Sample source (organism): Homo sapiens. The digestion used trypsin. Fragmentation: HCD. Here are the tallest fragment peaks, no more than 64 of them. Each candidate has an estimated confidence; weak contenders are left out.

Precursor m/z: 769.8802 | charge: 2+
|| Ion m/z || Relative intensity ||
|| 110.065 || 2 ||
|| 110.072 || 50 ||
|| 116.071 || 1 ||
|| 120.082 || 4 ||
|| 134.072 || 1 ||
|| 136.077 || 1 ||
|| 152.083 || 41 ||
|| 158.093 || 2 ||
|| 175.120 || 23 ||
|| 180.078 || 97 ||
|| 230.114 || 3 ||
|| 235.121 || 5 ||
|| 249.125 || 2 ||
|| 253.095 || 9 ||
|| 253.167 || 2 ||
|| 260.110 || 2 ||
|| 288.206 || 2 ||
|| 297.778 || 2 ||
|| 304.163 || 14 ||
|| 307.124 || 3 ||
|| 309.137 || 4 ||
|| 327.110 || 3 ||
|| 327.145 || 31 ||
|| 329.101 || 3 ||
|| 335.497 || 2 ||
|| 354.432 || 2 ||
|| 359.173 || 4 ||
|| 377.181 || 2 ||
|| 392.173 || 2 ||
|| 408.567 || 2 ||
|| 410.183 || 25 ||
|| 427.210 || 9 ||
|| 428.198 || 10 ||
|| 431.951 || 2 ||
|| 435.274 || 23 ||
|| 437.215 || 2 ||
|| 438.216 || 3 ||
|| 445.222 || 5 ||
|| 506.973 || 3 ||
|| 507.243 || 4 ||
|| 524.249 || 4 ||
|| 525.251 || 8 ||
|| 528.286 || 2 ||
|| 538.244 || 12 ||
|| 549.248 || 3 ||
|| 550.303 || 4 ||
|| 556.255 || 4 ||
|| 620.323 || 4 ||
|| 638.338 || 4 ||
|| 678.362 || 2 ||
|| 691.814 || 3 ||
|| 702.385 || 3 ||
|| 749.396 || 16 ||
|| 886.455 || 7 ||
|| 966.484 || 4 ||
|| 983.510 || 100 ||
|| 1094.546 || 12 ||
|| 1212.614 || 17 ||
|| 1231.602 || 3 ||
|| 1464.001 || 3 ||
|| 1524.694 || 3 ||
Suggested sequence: [Acetyl]-HFTQPHAQDFLR
How sure: 0.99
Modifications: acetylation on the N-terminus
Elemental formula: C70H99N21O19
Calculated monoisotopic mass: 1537.7426 Da
Precursor mass error: +2.1 ppm
Share of listed intensity explained: 82%
Backbone bonds with an ion: 11 of 11
From protein: Malonate--CoA ligase ACSF3, mitochondrial (ACSF3, Q4G176)
Position in protein: 307-318
Organism: Homo sapiens
Fragment assignments:
ion	m/z
y8	983.510
b1	180.078
imm H	110.072
a1	152.083
b2	327.145
b3-18	410.183
y3	435.274
y1	175.120
y10	1212.614
y6	749.396
y9-17	1094.546
b4-18	538.244
b3	428.198
y7	886.455
int. PH	235.121
y4	550.303
y8-17	966.484
b4	556.255
b2-18	309.137
int. FTQ-18	359.173
imm F	120.082
int. TQ	230.114
int. PHAQD	549.248
y1-17	158.093
int. FT	249.125
y5	678.362
int. FTQ	377.181
y2	288.206